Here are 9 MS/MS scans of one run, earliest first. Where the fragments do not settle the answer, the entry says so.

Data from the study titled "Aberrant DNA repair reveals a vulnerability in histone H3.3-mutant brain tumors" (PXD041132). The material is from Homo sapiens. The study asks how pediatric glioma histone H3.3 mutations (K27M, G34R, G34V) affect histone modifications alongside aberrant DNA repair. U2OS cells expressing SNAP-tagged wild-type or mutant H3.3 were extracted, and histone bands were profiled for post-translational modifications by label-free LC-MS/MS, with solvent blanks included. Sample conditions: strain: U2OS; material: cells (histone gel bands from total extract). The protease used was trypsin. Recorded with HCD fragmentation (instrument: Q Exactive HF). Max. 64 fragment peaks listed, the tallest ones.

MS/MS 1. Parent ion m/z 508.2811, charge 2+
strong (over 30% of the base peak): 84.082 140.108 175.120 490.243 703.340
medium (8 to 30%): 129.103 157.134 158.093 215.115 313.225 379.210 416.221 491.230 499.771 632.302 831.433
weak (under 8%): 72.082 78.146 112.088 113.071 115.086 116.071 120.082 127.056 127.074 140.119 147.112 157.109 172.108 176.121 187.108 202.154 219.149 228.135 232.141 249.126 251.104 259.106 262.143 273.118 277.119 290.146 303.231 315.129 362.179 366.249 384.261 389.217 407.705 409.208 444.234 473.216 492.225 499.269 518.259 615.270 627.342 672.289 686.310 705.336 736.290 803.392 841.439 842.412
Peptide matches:
1. K(prop)KANEVDR, fairly high
Cleavages seen: 7 of 7
Peak labels: 72.08 [imm V], 84.08 [imm K-NH3], 112.09 [imm R-NH3], 157.11 [y1-H2O], 157.13 [a1], 158.09 [y1-NH3], 175.12 [y1], 176.12 [y1 13C], 273.12 [y2-NH3], 290.15 [y2], 313.23 [b2], 315.13 [internal ANE], 366.25 [b3-H2O], 384.26 [b3], 389.22 [y3], 407.71 [y7-NH3++], 416.22 [y7++], 499.77 [precursor-NH3++], 518.26 [y4], 615.27 [y5-NH3], 627.34 [b5], 632.30 [y5], 686.31 [y6-NH3], 703.34 [y6], 831.43 [y7], 841.44 [b7]

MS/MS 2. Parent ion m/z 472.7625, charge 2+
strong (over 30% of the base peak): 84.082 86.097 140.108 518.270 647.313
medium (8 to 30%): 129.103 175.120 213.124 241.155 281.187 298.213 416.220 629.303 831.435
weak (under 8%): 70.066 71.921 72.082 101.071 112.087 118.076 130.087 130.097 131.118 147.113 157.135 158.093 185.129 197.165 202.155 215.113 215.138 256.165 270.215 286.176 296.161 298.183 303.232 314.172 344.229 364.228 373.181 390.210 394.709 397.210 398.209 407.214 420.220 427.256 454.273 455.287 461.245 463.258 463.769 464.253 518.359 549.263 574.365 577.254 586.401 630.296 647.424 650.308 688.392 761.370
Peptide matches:
1. LK(prop)EGASQR, fairly high
Cleavages seen: 6 of 7
Peak labels: 86.10 [imm L/I], 101.07 [imm Q], 112.09 [imm R-NH3], 158.09 [y1-NH3], 175.12 [y1], 270.22 [a2], 281.19 [b2-NH3], 286.18 [internal K(prop)E-CO], 296.16 [internal K(prop)E-H2O], 298.21 [b2], 314.17 [internal K(prop)E], 373.18 [y3-NH3], 390.21 [y3], 407.21 [y7-H2O++], 416.22 [y7++], 427.26 [b3], 461.25 [y4], 464.25 [precursor-NH3++], 518.27 [y5], 629.30 [y6-H2O], 647.31 [y6], 831.44 [y7]

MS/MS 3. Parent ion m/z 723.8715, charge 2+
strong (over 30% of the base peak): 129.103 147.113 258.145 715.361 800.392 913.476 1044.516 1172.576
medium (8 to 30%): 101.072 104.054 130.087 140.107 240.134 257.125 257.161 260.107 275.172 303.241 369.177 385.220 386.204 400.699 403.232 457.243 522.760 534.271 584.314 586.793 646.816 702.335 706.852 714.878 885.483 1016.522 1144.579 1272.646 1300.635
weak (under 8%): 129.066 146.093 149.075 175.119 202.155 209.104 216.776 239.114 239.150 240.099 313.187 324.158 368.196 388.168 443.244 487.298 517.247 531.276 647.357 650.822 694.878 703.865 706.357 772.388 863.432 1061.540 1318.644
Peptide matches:
1. K(prop)QRDSEIMQQK, medium
Peak labels: 101.07 [imm Q], 104.05 [imm M], 129.10 [y1-H2O], 130.09 [y1-NH3], 147.11 [y1], 257.13 [internal QQ], 257.16 [y2-H2O], 258.15 [y2-NH3], 260.11 [internal MQ], 275.17 [y2], 313.19 [b2], 385.22 [y3-H2O], 386.20 [y3-NH3], 388.17 [internal MQQ], 400.70 [b6++], 403.23 [y3], 457.24 [b7++], 517.25 [y4-NH3], 522.76 [b8++], 534.27 [y4], 584.31 [b4], 586.79 [b9++], 647.36 [y5], 650.82 [b10++], 715.36 [precursor-NH3++], 800.39 [b6], 863.43 [y7], 885.48 [a7], 913.48 [b7], 1016.52 [a8], 1044.52 [b8], 1144.58 [a9], 1172.58 [b9], 1272.65 [a10], 1300.64 [b10]

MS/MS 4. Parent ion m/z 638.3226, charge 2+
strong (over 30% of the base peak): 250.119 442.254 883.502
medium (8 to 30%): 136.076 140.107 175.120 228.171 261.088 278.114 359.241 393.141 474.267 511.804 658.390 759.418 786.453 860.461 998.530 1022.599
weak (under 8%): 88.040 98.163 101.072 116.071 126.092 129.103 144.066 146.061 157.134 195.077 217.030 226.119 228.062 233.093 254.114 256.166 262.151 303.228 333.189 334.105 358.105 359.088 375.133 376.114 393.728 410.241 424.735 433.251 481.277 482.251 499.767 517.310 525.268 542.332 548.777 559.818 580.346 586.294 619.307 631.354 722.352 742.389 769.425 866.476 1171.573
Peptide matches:
1. NYDPQK(prop)DK(prop)R, fairly high
Cleavages seen: 7 of 8
Peak labels: 88.04 [imm D], 101.07 [imm Q], 136.08 [imm Y], 175.12 [y1], 226.12 [internal PQ], 250.12 [a2], 261.09 [b2-NH3], 278.11 [b2], 359.24 [y2], 375.13 [b3-H2O], 376.11 [b3-NH3], 393.14 [b3], 393.73 [y5++], 410.24 [internal PQK(prop)], 433.25 [y6-H2O++], 442.25 [y6++], 474.27 [y3], 499.77 [y7++], 525.27 [internal DPQK(prop)], 658.39 [y4], 769.43 [y5-NH3], 786.45 [y5], 866.48 [y6-NH3], 883.50 [y6], 998.53 [y7]

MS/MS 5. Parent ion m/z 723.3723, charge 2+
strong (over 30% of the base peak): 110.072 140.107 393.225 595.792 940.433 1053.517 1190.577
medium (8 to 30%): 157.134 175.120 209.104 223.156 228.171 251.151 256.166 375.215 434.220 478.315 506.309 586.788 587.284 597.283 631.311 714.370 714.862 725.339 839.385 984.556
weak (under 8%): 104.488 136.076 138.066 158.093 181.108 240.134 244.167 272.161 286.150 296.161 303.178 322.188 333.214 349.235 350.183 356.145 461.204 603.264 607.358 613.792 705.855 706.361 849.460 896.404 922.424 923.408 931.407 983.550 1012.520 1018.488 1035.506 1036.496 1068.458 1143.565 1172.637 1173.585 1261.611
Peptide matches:
1. K(prop)AHLTNQYMQR, fairly high
Cleavages seen: 10 of 10
Peak labels: 110.07 [imm H], 136.08 [imm Y], 157.13 [a1], 158.09 [y1-NH3], 175.12 [y1], 181.11 [internal AH-CO], 209.10 [internal AH], 223.16 [internal HL-CO], 228.17 [a2], 251.15 [internal HL], 256.17 [b2], 286.15 [y2-NH3], 303.18 [y2], 322.19 [internal AHL], 375.22 [b3-H2O], 393.23 [b3], 434.22 [y3], 478.32 [a4], 506.31 [b4], 586.79 [y9-H2O++], 587.28 [y9-NH3++], 595.79 [y9++], 597.28 [y4], 607.36 [b5], 631.31 [y10++], 714.37 [precursor-H2O++], 714.86 [precursor-NH3++], 725.34 [y5], 839.39 [y6], 849.46 [b7], 922.42 [y7-H2O], 923.41 [y7-NH3], 940.43 [y7], 1012.52 [b8], 1035.51 [y8-H2O], 1036.50 [y8-NH3], 1053.52 [y8], 1143.57 [b9], 1190.58 [y9], 1261.61 [y10]

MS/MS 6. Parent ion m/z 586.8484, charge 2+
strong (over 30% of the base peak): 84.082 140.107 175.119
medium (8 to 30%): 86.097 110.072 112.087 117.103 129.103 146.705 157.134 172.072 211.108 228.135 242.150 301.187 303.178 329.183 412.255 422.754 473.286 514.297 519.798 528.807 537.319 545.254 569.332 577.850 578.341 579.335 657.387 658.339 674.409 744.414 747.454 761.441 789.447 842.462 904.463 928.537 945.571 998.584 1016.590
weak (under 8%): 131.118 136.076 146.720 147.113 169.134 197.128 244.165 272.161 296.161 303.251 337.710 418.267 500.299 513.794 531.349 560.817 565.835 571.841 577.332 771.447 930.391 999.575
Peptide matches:
1. VQK(prop)SPVFRR, fairly high
Cleavages seen: 5 of 8
Peak labels: 112.09 [imm R-NH3], 175.12 [y1], 211.11 [b2-NH3], 228.14 [b2], 337.71 [y5++], 412.26 [b3], 473.29 [y7++], 500.30 [internal PVFR], 528.81 [y8-NH3++], 537.32 [y8++], 577.85 [precursor-H2O++], 578.34 [precursor-NH3++], 657.39 [y5-NH3], 674.41 [y5], 744.41 [y6-NH3], 761.44 [y6], 928.54 [y7-NH3], 945.57 [y7], 998.58 [b8]

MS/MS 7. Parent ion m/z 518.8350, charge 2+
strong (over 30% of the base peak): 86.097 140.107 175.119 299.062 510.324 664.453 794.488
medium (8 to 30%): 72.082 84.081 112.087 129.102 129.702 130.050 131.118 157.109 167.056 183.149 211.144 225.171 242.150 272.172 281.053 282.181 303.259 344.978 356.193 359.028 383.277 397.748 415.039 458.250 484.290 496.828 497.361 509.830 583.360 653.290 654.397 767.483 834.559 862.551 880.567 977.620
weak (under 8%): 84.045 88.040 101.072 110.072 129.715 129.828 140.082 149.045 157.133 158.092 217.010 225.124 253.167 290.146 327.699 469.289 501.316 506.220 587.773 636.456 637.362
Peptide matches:
1. RILPK(prop)PTR, medium
Peak labels: 86.10 [imm L/I], 112.09 [imm R-NH3], 157.11 [y1-H2O], 158.09 [y1-NH3], 175.12 [y1], 183.15 [internal LP-CO], 211.14 [internal LP], 253.17 [b2-NH3], 282.18 [internal PK(prop)], 327.70 [y5++], 356.19 [y3-NH3], 383.28 [b3], 509.83 [precursor-H2O++], 510.32 [precursor-NH3++], 636.46 [a5], 637.36 [y5-NH3], 654.40 [y5], 664.45 [b5], 767.48 [y6], 834.56 [a7], 862.55 [b7], 880.57 [y7]

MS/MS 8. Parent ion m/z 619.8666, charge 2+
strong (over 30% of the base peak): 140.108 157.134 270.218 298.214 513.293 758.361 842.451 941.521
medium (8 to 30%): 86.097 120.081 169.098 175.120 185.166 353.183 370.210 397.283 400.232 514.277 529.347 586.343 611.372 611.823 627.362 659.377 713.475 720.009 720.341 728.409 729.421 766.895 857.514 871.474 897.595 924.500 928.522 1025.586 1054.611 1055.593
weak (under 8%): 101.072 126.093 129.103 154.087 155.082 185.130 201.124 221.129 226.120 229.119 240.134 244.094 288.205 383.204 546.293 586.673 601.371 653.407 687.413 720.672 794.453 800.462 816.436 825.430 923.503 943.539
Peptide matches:
1. K(prop)LVNTINPGAR, fairly high
Cleavages seen: 8 of 10
Peak labels: 86.10 [imm L/I], 155.08 [internal PG], 157.13 [a1], 175.12 [y1], 226.12 [internal PGA], 270.22 [a2], 298.21 [b2], 383.20 [y4-NH3], 397.28 [b3], 400.23 [y4], 514.28 [y5], 627.36 [y6], 728.41 [y7], 825.43 [y8-NH3], 842.45 [y8], 923.50 [y9-H2O], 924.50 [y9-NH3], 941.52 [y9], 1054.61 [y10]

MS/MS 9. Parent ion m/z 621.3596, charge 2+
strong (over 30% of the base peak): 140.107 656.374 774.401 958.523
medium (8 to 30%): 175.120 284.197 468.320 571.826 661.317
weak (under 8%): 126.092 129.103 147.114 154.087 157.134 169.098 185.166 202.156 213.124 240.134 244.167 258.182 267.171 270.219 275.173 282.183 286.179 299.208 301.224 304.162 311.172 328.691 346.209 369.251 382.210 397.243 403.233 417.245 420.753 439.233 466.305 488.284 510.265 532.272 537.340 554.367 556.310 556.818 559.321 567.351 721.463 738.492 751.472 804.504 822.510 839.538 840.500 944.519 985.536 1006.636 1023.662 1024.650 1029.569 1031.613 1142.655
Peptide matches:
1. VK(prop)K(prop)LEEVER, fairly high
Cleavages seen: 8 of 8
Peak labels: 175.12 [y1], 267.17 [b2-NH3], 284.20 [b2], 304.16 [y2], 403.23 [y3], 468.32 [b3], 532.27 [y4], 571.83 [y8++], 661.32 [y5], 774.40 [y6], 958.52 [y7], 1142.66 [y8]